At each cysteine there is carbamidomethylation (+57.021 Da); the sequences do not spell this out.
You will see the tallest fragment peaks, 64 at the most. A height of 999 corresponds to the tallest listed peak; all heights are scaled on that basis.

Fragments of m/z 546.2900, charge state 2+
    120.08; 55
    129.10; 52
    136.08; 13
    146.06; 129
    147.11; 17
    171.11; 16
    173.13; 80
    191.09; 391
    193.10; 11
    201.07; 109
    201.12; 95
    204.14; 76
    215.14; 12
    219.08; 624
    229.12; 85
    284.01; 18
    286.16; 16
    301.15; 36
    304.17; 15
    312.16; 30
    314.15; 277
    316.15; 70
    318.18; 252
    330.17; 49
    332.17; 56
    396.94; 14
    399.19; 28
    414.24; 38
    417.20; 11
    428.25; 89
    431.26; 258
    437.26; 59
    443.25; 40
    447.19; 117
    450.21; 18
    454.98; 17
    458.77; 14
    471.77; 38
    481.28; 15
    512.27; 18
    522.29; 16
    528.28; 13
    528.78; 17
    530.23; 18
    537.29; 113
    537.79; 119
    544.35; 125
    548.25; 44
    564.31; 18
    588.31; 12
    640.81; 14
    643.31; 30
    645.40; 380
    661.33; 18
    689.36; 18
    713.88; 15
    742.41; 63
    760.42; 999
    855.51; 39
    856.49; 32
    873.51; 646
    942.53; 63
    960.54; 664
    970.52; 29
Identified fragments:
147.11	y1 +K
204.14	y2 +G
318.18	y3 +N
431.26	y4 +I
544.35	y5 +I
645.40	y6 +T
760.42	y7 +D
873.51	y8 +I
437.26	y8++
960.54	y9 +S
219.08	b2 +MS
332.17	b3 +I
447.19	b4 +D
661.33	b6 +TI
129.10	y1-H2O
301.15	y3-NH3
414.24	y4-NH3
742.41	y7-H2O
428.25	y8-H2O++
942.53	y9-H2O
471.77	y9-H2O++
201.07	b2-H2O
314.15	b3-H2O
530.23	b5-H2O
643.31	b6-H2O
191.09	a2
304.17	a3
537.29	p-H2O++
173.13	int(SI-CO)
201.12	int(SI)
215.14	int(TI)
229.12	int(ID)
312.16	int(IDT-H2O)
316.15	int(SID)
330.17	int(IDT)
417.20	int(SIDT)
443.25	int(IDTI)
537.79	p-H2O++ isotope
Peptide call: MSIDTIINGK (fairly high, 90%)
Chemical formula: C46H82N12O16S
Calculated mass: 1090.5692 Da
Explained intensity: 91%
Protein match: Glutamate--cysteine ligase catalytic subunit (GCLC, P48506)
Position in protein: 518-527
Species: Homo sapiens
Order not shown by the fragments: none

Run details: Sample source (organism): Homo sapiens. Fragmentation: HCD.